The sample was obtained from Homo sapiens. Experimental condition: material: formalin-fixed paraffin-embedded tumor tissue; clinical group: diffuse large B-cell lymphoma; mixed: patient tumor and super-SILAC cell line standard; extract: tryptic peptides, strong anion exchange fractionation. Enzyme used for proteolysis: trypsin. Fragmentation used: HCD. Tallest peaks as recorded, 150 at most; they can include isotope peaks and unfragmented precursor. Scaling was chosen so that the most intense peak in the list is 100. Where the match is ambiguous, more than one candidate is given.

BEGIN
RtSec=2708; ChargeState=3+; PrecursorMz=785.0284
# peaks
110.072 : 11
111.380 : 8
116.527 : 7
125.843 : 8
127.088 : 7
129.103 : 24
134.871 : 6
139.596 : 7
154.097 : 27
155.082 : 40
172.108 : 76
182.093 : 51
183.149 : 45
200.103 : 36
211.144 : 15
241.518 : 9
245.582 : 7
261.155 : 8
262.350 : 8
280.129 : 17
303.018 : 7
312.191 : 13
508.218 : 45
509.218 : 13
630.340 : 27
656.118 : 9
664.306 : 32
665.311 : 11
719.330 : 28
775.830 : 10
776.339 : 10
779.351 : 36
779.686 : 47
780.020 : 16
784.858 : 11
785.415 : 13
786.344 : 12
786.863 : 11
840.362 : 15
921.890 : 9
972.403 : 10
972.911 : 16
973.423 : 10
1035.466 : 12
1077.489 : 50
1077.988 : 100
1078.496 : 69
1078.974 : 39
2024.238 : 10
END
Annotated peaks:
261.155 → y2
508.218 → y4
664.306 → y6
775.830 → y13^2
840.362 → y14^2
921.890 → y15^2
972.403 → y16^2
1077.489 → y18^2
200.103 → b2
129.103 → y1-18
182.093 → b2-18
280.129 → b3-17
172.108 → a2
779.351 → prec-17^3
183.149 → PL-28 internal
211.144 → PL internal
312.191 → PLT internal
509.218 → y4+i
665.311 → y6+i
779.686 → prec-17^3+i
780.020 → prec-17^3+2i
972.911 → y16^2+i
1077.988 → y18^2+i
1078.496 → y18^2+2i
Possible peptides:
#1 QAPLTYEKEEEQDQGVSC(cam)NK | very likely
Mods: carbamidomethylation on C18
Formula: C97H153N27O39S
Calculated monoisotopic mass: 2352.0540 Da
Precursor error: +4.0 ppm
Intensity explained: 69%
Taxon: Homo sapiens
Measured neutral mass: 2352.063 Da